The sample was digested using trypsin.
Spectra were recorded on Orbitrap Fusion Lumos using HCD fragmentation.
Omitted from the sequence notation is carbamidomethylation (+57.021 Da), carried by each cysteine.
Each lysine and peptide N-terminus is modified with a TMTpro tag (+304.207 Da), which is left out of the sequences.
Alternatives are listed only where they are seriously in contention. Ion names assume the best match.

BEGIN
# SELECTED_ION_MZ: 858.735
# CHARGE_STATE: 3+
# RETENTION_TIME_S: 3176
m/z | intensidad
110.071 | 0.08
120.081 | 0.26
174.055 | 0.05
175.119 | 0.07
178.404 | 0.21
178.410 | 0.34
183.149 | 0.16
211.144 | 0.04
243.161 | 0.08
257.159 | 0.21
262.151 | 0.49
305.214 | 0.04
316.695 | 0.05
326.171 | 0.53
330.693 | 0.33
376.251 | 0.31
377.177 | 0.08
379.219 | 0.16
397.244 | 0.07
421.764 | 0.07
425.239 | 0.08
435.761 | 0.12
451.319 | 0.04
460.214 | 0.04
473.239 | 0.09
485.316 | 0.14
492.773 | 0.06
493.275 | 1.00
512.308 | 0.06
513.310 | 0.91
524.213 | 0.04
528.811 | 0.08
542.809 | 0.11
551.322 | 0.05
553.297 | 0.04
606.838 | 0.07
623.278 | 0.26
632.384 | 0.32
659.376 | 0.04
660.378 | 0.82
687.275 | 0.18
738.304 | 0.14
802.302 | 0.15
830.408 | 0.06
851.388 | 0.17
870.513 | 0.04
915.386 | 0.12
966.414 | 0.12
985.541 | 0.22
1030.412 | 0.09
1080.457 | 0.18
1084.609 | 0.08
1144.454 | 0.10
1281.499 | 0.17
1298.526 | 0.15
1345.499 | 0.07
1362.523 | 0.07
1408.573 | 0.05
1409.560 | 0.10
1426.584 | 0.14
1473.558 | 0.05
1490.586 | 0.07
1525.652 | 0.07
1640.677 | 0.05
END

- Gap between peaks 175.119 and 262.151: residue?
  The peaks are 87.032 apart, matching serine (S) with residue mass 87.032.

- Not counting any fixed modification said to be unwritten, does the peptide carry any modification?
  Affirmative: dioxidation on W9 and oxidation on M15.

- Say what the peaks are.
  y1 = 175.119, y2 = 262.151, y3 = 377.177, y4 = 524.213, y5 = 687.275, y6 = 802.302, y7 = 915.386, y8 = 1030.412, y9 = 1144.454, y10 = 1362.523, y11 = 1490.586, b1 = 376.251, b2 = 513.310, b2^2+ = 257.159, b3 = 660.378, b3^2+ = 330.693, b4^2+ = 379.219, b5 = 870.513, b5^2+ = 435.761, b6 = 985.541, b6^2+ = 493.275, b7 = 1084.609, b7^2+ = 542.809, b8^2+ = 606.838, b11^2+ = 830.408, y4-CH4SO = 460.214, y5-CH4SO = 623.278, y6-CH4SO = 738.304, y7-CH4SO = 851.388, y8-CH4SO = 966.414, y9-CH4SO = 1080.457, y10-CH4SO = 1298.526, y10-NH3 = 1345.499, y11-CH4SO = 1426.584, y11-NH3 = 1473.558, y12-CH4SO = 1525.652, y13-CH4SO = 1640.677, a2 = 485.316, a3 = 632.384, int(PL-CO) = 183.149, int(PL) = 211.144, int(PLD) = 326.171, int(PLDV) = 425.239, int(FPLD) = 473.239, int(PLDVQ) = 553.297, imm H = 110.071, imm F = 120.081, tag ion = 305.214

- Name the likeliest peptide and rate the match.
  AHFPLDVQW(diox)NDLDYM(ox)DSR (prob. 0.90)

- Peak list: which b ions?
  b1, b2, b3, b4, b5, b6, b7, b8 and b11.

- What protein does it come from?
  Lysosomal alpha-glucosidase (GAA, P10253), residues 394 to 411.

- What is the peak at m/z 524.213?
  The m/z 524.213 peak is y4, meaning the last 4 residues (MDSR), charge 1+.

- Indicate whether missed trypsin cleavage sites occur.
  It has none.